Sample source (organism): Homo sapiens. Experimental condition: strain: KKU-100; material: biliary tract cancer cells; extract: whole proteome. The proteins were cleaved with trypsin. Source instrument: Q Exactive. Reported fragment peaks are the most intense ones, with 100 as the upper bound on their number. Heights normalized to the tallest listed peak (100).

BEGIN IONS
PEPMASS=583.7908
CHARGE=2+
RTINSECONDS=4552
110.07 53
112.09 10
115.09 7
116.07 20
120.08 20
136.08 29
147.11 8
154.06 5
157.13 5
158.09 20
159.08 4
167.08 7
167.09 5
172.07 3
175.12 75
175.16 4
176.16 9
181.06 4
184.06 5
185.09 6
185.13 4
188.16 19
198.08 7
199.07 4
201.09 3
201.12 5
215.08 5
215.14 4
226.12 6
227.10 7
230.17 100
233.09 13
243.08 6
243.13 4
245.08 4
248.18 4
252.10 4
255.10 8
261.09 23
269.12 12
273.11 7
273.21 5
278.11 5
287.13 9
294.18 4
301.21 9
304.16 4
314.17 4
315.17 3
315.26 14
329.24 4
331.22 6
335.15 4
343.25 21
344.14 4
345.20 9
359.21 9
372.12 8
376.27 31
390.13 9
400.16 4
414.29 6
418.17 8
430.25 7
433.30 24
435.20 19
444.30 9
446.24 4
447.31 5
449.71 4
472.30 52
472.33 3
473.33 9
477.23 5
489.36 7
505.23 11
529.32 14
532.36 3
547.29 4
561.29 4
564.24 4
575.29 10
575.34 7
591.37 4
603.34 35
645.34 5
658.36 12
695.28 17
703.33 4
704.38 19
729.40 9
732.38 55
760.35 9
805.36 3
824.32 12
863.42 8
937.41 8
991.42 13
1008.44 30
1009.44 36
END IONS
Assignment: (tmt)-LEMEMER
Confidence: firm
Other possibilities: nothing close
Theoretical neutral mass: 1165.5674 Da | Precursor error: -0.3 ppm | Share of listed intensity explained: 42% | Cleavages seen: 6 of 6 | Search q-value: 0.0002 | Protein's organism: Homo sapiens
Fragment annotation:
| m/z | ion |
|---|---|
| 230.17 | tag ion |
| 175.12 | y_1 |
| 732.38 | b_4 |
| 472.30 | b_2 |
| 603.34 | b_3 |
| 343.25 | b_1 |
| 158.09 | y_1-NH3 |
| 704.38 | a_4 |
| 435.20 | y_3 |
| 695.28 | y_5 |
| 315.26 | a_1 |
| 824.32 | y_6 |
| 112.09 | imm. R-NH3 |
| 390.13 | int EME |
| 444.30 | a_2 |
| 287.13 | y_2-NH3 |
| 863.42 | b_5 |
| 418.17 | y_3-NH3 |
| 372.12 | int EME-H2O |
| 575.34 | a_3 |
| 564.24 | y_4 |
| 304.16 | y_2 |